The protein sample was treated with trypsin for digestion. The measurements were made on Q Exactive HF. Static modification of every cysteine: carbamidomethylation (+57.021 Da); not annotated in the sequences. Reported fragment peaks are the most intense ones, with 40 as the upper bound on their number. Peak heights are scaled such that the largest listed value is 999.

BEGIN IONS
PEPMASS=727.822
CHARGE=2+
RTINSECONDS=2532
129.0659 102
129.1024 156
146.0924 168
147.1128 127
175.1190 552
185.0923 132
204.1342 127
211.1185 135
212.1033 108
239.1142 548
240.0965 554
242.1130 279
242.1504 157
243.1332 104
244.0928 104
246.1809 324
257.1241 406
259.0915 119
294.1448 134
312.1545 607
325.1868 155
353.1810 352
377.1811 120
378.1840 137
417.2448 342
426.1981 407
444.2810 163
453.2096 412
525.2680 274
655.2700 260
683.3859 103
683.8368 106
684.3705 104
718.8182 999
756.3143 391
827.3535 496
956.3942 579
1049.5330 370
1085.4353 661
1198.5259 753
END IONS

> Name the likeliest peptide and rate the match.
QQIEEATSDYDR
P(correct): 0.99

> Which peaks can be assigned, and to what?
175.1190 → y1
239.1142 → b2-H2O
240.0965 → b2-NH3
242.1504 → internal QI
243.1332 → internal IE
257.1241 → b2
259.0915 → internal EE
353.1810 → b3-NH3
453.2096 → y3
655.2700 → y5
718.8182 → p-H2O++
756.3143 → y6
827.3535 → y7
956.3942 → y8
1085.4353 → y9
1198.5259 → y10

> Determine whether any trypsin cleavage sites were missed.
No, none.

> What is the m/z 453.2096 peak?
The peak at m/z 453.2096 is the ion y3, which here means the last 3 residues (YDR), charge 1+.